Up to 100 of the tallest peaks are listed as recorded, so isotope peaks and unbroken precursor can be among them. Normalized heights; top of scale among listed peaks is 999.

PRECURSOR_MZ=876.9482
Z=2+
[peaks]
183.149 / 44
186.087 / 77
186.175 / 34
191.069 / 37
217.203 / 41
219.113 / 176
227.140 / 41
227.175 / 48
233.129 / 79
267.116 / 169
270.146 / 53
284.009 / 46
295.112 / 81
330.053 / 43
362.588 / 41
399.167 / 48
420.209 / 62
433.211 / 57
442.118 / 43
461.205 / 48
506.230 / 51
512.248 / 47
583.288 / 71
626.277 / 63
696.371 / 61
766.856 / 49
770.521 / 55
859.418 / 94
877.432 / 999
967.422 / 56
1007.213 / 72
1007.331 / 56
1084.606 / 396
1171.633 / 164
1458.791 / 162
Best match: YMSSLSPWDLAILEK
Probability correct: 60%
Runners-up: none in contention
Assigned peaks: 1084.606 is y9; 1171.633 is y10; 1458.791 is y13; 295.112 is b2; 267.116 is a2; 399.167 is internal-PWD; 512.248 is internal-PWDL; 583.288 is internal-PWDLA; 696.371 is internal-PWDLAI

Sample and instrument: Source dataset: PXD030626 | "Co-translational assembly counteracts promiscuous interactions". The material is from Saccharomyces cerevisiae. The sample: material: affinity pull-down eluate. The digest was prepared with trypsin. Note that the instrument was Orbitrap Fusion Lumos. The software merged each recognised isotope cluster into one peak at charge 1.